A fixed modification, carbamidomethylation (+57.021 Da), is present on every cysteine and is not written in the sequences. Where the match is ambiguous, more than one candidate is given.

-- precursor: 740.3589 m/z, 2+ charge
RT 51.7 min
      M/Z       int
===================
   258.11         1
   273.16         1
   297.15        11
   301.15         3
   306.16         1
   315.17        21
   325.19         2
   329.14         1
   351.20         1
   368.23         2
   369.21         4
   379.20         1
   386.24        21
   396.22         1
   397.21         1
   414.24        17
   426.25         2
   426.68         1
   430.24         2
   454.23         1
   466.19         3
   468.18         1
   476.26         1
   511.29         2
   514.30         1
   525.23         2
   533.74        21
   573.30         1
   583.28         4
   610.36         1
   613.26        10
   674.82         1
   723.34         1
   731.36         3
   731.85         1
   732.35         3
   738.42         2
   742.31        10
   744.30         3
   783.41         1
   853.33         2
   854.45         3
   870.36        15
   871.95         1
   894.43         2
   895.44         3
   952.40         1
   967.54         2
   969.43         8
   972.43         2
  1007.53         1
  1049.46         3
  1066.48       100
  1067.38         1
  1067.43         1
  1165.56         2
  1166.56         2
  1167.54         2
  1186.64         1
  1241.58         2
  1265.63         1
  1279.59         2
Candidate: ISNVPVQEFCMR
ID confidence: high
Other contenders: n/a
Chemical formula: C63H102N18O19S2 | Error: +1.5 ppm | Intensity explained: 83% | Bond coverage: 9 of 11 | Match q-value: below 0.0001 | Precursor neutral mass: 1478.703 Da | Order not shown by the fragments: I1-S2, M11-R12
Fragment ions: {"258.11": "internal-QE", "297.15": "b3-H2O", "306.16": "y2", "315.17": "b3", "325.19": "internal-PVQ", "386.24": "a4", "396.22": "b4-H2O", "397.21": "b4-NH3", "414.24": "b4", "454.23": "internal-PVQE", "466.19": "y3", "511.29": "b5", "525.23": "y8-NH3^2", "533.74": "y8^2", "583.28": "y9^2", "610.36": "b6", "613.26": "y4", "731.85": "parent-NH3^2", "738.42": "b7", "742.31": "y5", "853.33": "y6-NH3", "870.36": "y6", "952.40": "y7-NH3", "969.43": "y7", "1049.46": "y8-NH3", "1066.48": "y8", "1165.56": "y9", "1166.56": "y9 iso1", "1279.59": "y10"}

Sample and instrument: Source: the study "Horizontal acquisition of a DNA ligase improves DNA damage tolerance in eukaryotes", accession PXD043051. Sample source (organism): Adineta vaga. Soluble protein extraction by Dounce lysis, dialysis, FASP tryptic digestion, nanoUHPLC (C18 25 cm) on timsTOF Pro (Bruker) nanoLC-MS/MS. Experimental condition: material: whole animal soluble protein extract. Protein digestion was performed with trypsin. The instrument was timsTOF Pro.